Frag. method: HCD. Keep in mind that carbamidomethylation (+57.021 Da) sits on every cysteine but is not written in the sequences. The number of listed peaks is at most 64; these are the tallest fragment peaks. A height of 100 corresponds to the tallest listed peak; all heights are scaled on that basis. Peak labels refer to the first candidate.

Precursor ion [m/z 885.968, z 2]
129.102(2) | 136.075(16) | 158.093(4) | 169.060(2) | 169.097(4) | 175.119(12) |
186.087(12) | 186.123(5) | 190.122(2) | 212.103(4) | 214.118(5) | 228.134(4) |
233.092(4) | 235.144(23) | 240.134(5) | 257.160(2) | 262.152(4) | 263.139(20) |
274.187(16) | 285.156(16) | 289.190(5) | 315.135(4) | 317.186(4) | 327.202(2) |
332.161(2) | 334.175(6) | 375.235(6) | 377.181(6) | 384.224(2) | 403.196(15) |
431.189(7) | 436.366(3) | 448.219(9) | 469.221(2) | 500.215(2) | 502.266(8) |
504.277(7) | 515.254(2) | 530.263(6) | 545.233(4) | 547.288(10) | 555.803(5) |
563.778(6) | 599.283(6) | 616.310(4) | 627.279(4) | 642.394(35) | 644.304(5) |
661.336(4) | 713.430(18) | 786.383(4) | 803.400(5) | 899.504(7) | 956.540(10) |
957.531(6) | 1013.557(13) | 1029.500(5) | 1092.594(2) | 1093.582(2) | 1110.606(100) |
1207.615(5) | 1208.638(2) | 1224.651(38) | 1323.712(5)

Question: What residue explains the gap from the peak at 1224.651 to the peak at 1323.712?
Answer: The residue matching the gap of 99.061 is valine (V), residue mass 99.068.

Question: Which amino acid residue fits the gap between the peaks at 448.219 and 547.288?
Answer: gap=99.069; residue=valine (V); residue mass=99.068

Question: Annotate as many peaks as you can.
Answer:
175.119 → y1 +R
642.394 → y6
713.430 → y7 +A
899.504 → y8 +W
956.540 → y9 +G
1013.557 → y10 +G
1110.606 → y11 +P
555.803 → y11^2
1224.651 → y12 +N
1323.712 → y13 +V
263.139 → b2 +YV
334.175 → b3 +A
448.219 → b4 +N
547.288 → b5 +V
661.336 → b6 +N
158.093 → y1-NH3
1092.594 → y11-H2O
1093.582 → y11-NH3
1207.615 → y12-NH3
431.189 → b4-NH3
530.263 → b5-NH3
644.304 → b6-NH3
235.144 → a2
169.097 → internal AP
186.087 → internal AN
186.123 → internal NV-CO
212.103 → internal NP
214.118 → internal NV
240.134 → internal APA
285.156 → internal VAN
384.224 → internal VANV
469.221 → internal PGGWA
136.075 → imm(Y)

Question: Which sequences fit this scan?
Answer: YVANVNPGGWAPASVLR [0.95]

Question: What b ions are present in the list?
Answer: b2, b3, b4, b5 and b6.